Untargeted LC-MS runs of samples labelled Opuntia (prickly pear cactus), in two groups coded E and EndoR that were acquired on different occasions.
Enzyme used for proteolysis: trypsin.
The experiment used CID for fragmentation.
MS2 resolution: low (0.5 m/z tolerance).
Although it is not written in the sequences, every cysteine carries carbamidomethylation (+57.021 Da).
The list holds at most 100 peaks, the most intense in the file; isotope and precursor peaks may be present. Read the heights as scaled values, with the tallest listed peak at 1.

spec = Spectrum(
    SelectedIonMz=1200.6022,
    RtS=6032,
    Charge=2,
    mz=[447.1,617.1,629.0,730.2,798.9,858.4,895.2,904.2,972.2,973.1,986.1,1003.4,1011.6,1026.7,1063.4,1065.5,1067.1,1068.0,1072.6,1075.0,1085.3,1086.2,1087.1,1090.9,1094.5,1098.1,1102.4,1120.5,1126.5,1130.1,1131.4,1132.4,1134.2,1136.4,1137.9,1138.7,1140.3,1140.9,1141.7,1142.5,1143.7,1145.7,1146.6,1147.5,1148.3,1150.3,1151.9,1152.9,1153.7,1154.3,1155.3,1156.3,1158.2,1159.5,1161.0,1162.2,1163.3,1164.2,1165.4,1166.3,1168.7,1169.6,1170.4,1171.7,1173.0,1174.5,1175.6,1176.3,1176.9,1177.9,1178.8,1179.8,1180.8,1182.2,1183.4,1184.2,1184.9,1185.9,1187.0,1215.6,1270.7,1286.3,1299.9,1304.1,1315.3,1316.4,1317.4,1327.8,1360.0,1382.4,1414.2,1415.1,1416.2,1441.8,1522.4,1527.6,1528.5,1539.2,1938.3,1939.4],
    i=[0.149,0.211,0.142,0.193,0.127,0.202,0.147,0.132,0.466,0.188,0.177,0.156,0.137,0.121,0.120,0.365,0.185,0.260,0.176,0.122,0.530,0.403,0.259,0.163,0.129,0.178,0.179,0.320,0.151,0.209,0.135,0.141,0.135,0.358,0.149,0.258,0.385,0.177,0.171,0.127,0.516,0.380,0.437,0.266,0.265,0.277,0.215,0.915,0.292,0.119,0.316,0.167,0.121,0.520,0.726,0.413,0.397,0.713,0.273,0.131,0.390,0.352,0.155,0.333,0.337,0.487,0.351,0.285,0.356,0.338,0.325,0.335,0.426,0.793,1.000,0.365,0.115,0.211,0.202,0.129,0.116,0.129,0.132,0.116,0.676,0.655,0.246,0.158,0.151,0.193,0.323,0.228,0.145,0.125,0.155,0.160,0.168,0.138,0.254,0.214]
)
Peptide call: AQAWGDEDLVETLNQLEEVLK, probability 0.90
Chemical formula: C105H166N26O38 | Calculated mass: 2399.1856 Da | Error: +1.8 ppm | Explained intensity: 13% | Bonds covered: 8 of 20 | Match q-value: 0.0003 | Observed mass: 2399.190 Da
What each peak is: 1315.3 = y11 or b12; 1085.3 = y9 or b10; 972.2 = y8; 1065.5 = y18++; 617.1 = y5; 858.4 = y7; 730.2 = y6; 973.1 = y8 isotope; 1067.1 = b10-H2O; 986.1 = b9; 1528.5 = y13 isotope; 1527.6 = y13; 629.0 = b6